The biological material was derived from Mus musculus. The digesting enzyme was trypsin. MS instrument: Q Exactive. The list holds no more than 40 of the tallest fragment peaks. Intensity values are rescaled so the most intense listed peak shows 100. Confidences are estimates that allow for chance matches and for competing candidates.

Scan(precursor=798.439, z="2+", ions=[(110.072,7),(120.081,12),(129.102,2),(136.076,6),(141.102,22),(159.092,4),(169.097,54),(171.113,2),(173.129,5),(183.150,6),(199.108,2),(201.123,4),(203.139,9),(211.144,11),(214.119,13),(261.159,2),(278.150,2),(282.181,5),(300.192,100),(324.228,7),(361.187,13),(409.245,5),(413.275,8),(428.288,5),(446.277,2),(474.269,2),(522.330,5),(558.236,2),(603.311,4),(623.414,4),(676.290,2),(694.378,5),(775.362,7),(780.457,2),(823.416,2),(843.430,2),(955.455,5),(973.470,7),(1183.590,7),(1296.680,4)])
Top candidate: VNFLEGDPTPLLPAL
P(correct): 99%
PTMs: none
Explained intensity: 86%
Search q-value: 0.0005
Source protein: Potassium voltage-gated channel subfamily B member 1 (Kcnb1, Q03717)
Position in protein: 673-687
Species: Mus musculus
Specificity: one end was not made by the enzyme
Stretches of unproven order: V1-N2, G6-D7, P8-T9, P10-L11, A14-L15
Fragment matches:
imm(F) 120.081
int PA-28 141.102
int PA 169.097
int PT-28 171.113
int PL-28 183.150
int PT 199.108
y2 203.139
int PL 211.144
b2 214.119
int FL 261.159
y3-18 282.181
y3 300.192
int PLL 324.228
b3 361.187
int PTPL 409.245
y4 413.275
a4 446.277
b4 474.269
int PTPLL 522.330
b5 603.311
y6 623.414
b7 775.362
b9-18 955.455
b9 973.470
b11 1183.590
b12 1296.680